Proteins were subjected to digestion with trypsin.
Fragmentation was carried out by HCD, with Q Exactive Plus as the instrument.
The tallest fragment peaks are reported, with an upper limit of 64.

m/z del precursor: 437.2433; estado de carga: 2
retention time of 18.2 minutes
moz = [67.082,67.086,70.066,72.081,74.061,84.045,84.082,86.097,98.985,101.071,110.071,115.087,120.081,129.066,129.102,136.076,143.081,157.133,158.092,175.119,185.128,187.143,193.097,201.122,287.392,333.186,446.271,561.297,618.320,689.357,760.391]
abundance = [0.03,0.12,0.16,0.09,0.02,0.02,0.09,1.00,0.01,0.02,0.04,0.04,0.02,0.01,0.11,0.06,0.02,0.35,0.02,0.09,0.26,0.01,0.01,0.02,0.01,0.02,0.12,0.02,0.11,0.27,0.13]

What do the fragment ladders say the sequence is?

The neutral mass of the precursor (m/z 437.2433, 2+) is 872.472 Da.

y series, read from the C-terminus, beginning at water plus a proton (19.018):
y1 175.119: +156.101 = R
y3 333.186: +158.067 = maybe A + S, or G + T; order not shown
y4 446.271: +113.085 = L/I
y5 561.297: +115.026 = D
y6 618.320: +57.023 = G
y7 689.357: +71.037 = A
y8 760.391: +71.034 = A
How far from the last y ion to MH+? 113.09 = L/I

Combined: LAAGDL<158.067>R. These steps give only the mass of each gap. Each L may be isoleucine.

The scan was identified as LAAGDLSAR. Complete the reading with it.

158.067 = SA (calculated 158.069)
Peptide mass: 872.472 Da (calculated).

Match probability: 99%
Fragment ions: 86.097 [immonium L/I], 157.133 [a2], 689.357 [y7], 185.128 [b2], 760.391 [y8], 446.271 [y4], 618.320 [y6], 175.119 [y1], 115.087 [int AA-CO], 143.081 [int AA], 333.186 [y3], 561.297 [y5], 101.071 [int AG-CO], 158.092 [y1-NH3], 201.122 [int LS], 129.066 [int AG]